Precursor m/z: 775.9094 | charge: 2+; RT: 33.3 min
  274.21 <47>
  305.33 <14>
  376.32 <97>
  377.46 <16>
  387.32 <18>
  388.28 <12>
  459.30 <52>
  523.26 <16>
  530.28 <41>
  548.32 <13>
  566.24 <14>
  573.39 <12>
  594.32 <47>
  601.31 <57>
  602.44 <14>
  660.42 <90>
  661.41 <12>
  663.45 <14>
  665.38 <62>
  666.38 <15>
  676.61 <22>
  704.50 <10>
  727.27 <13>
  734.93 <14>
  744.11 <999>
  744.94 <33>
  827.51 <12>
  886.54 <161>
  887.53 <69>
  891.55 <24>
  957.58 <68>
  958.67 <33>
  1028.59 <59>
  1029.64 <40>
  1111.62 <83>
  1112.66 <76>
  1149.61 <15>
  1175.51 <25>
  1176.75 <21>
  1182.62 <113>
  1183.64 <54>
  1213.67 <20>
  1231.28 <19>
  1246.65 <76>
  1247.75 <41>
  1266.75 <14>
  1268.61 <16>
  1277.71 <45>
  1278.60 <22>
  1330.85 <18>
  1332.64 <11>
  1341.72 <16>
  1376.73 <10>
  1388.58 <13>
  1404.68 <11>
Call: [+304.2054]-AM[+15.9949]AAPESGLEVR
Confidence: 99%
Modified residues: an iTRAQ 8-plex tag on the N-terminus and oxidation on M2 | Chemical formula: C58[13C]7H111N18[15N]O22S | Precursor mass error: -2.2 ppm | Intensity explained: 32% | Cleavages seen: 8 of 11 | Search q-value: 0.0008 | Protein match: Dishevelled segment polarity protein 2 (Dvl2, D3ZB71) | Neutral mass: 1549.804 Da
Fragment assignments: 274.21 (y2), 376.32 (b1), 377.46 (b1 iso1), 573.39 (y5), 594.32 (b3), 660.42 (y6), 661.41 (y6 iso1), 665.38 (b4), 666.38 (b4 iso1), 886.54 (y8), 887.53 (y8 iso1), 891.55 (b6), 957.58 (y9), 958.67 (y9 iso1), 1028.59 (y10), 1029.64 (y10 iso1), 1175.51 (y11), 1277.71 (b10), 1278.60 (b10 iso1), 1376.73 (b11)

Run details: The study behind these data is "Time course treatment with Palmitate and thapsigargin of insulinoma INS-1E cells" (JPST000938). organism=Rattus rattus. Conditions of this sample: material: INS-1E insulinoma cells; strain: INS-1E. Enzyme used for proteolysis: trypsin. Fragmentation by CID; spectra measured on LTQ Orbitrap Velos. Fragment tolerance: 0.5 m/z.